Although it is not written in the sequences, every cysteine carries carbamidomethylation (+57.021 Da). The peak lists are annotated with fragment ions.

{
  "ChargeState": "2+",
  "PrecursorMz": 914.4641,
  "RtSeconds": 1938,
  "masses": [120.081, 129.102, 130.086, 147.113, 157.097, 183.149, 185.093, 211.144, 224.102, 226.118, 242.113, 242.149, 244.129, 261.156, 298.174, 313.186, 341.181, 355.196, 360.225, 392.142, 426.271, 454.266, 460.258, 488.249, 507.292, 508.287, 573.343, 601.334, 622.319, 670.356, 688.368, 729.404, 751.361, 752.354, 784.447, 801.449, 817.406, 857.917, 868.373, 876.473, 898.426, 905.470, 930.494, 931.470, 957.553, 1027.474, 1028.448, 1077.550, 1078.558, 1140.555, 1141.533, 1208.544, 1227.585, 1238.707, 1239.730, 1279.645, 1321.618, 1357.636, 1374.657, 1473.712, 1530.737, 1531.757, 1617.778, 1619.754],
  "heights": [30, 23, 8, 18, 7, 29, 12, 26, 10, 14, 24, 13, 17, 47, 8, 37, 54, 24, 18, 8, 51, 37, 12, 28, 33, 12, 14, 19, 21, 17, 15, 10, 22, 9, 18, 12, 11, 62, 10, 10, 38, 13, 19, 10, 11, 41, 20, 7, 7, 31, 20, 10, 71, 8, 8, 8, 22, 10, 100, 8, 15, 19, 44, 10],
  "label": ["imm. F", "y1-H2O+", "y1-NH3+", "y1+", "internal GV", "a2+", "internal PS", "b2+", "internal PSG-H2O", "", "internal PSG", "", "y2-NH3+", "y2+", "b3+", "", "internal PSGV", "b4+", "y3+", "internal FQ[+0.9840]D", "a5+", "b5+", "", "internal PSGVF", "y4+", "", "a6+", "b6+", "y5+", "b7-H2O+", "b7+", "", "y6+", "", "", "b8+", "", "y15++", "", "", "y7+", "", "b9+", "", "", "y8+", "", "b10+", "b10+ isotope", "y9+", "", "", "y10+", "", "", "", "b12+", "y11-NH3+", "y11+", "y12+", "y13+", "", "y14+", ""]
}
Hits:
* LPSGVFSLEFQ[+0.9840]DFVNK | 99%
Molecular formula: C86H126N18O26
Calculated mass: 1826.9091 Da
Intensity explained: 79%
Bond coverage: 15 of 15
Precursor neutral mass: 1826.914 Da

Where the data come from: Sample from Homo sapiens. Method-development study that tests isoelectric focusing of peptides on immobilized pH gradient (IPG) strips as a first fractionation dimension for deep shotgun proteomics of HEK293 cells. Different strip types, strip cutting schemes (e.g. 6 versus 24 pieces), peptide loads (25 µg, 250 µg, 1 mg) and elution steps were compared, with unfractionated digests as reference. Sample conditions: run type: fraction series; strain: HEK293; material: cells; fraction: 08. The protein sample was treated with trypsin for digestion. Ions fragmented via HCD.